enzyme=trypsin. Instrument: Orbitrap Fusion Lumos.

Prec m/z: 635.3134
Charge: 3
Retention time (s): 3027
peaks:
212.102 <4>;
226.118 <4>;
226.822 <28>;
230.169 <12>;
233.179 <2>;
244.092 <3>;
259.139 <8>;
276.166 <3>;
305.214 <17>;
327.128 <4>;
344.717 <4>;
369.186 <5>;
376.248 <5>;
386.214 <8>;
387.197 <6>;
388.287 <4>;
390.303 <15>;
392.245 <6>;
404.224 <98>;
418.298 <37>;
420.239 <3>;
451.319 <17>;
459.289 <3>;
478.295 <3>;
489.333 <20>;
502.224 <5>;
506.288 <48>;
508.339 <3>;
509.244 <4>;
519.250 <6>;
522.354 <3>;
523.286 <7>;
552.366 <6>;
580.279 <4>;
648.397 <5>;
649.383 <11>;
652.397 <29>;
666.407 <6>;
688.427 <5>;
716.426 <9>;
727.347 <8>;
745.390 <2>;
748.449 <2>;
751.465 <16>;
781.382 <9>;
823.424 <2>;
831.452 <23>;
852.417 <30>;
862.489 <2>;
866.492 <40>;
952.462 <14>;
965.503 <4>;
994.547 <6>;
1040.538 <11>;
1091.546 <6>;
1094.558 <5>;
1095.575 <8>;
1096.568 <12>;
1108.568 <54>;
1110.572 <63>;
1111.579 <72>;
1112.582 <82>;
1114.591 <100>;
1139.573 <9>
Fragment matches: cleaved tag (305.21) | b7 (952.46) | y6 (727.35) | b2 (523.29) | b1 (376.25) | y5 (580.28) | y4 (509.24) | b2-CH4SO (459.29) | b6 (823.42)
Ranked matches:
#1 [TMTpro]-AM[Oxidation]VGGSEPQFAGYNR (strong)
Modified residues: a TMTpro tag on the N-terminus and oxidation on M2; Theoretical neutral mass: 1902.9219 Da; Matched intensity: 6%; Backbone bonds with an ion: 7 of 14
Further peaks fit a co-eluting peptide: [TMTpro]-IAYVDQTR (2+, m/z 635.36): y2 (276.17) | y3 (404.22) | b2 (489.33) | y4 (519.25) | b3 (652.40) | b4 (751.47) | y6 (781.38) | y7 (852.42) | b5 (866.49) | b6 (994.55)